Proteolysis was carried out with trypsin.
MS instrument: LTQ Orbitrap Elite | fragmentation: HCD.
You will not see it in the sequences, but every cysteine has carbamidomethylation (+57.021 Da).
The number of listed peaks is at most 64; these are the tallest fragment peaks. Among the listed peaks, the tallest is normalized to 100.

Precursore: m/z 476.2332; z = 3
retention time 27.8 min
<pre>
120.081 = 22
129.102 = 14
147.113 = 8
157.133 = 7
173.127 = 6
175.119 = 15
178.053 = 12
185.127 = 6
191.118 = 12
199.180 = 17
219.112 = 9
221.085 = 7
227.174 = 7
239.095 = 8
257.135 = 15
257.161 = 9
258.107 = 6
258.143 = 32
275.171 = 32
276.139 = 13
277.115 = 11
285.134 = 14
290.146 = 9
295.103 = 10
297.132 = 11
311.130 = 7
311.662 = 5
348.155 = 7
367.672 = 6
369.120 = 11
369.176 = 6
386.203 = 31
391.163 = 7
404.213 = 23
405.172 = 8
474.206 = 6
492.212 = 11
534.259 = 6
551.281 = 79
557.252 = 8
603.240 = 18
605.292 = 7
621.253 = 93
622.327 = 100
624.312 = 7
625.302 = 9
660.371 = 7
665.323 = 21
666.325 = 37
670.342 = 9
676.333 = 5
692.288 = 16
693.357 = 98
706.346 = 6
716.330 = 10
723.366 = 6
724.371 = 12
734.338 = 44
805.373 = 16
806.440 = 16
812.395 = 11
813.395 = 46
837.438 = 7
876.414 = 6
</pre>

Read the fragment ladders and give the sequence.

Converting the precursor at m/z 476.2332 (3+) to neutral mass gives 1425.678 Da.

Reading from the C-terminal end, the y series starts at water plus a proton (19.018):
y1 147.113: +128.095 = K
y2 275.171: +128.058 = Q
y3 404.213: +129.042 = E
y4 551.281: +147.068 = F
y6 693.357: +142.076 = perhaps A + A
y7 806.440: +113.083 = L/I
Spacing between the final y ion and MH+: 620.25 = an unread stretch

b fragments, read from the N-terminus, starting with one proton (1.007):
b2 276.139: +275.132 = a gap, perhaps F + Q, or K + M(+15.99)
b3 391.163: +115.024 = D
b4 492.212: +101.049 = T
b5 621.253: +129.041 = E
b6 734.338: +113.085 = L/I
b7 805.373: +71.035 = A
b8 876.414: +71.041 = A

Partial sequence: <gap 275.132>DTELAAFEQK. Each L may be isoleucine.

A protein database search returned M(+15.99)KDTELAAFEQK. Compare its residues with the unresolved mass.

275.132: M(+15.99)K, 275.130 by calculation
Calculated mass 1425.681 Da; observed 1425.678 Da.

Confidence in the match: 0.99
Labelled peaks: F immonium (120.081) | y(1)-H2O (129.102) | y(1) (147.113) | internal-LA-CO (157.133) | internal-LA (185.127) | internal-AF-CO (191.118) | internal-AF (219.112) | y(2)-H2O (257.161) | internal-EQ (258.107) | y(2)-NH3 (258.143) | y(2) (275.171) | b(2) (276.139) | internal-FE (277.115) | b(5)²⁺ (311.130) | y(5)²⁺ (311.662) | internal-AFE (348.155) | b(6)²⁺ (367.672) | y(3)-H2O (386.203) | b(3) (391.163) | y(3) (404.213) | b(4)-H2O (474.206) | b(4) (492.212) | y(4)-NH3 (534.259) | y(4) (551.281) | b(5)-CH4SO (557.252) | b(5)-H2O (603.240) | y(5)-NH3 (605.292) | b(5) (621.253) | b(6)-CH4SO (670.342) | y(6)-NH3 (676.333) | y(6) (693.357) | a(6) (706.346) | b(6)-H2O (716.330) | b(6) (734.338) | b(7) (805.373) | y(7) (806.440) | b(8) (876.414)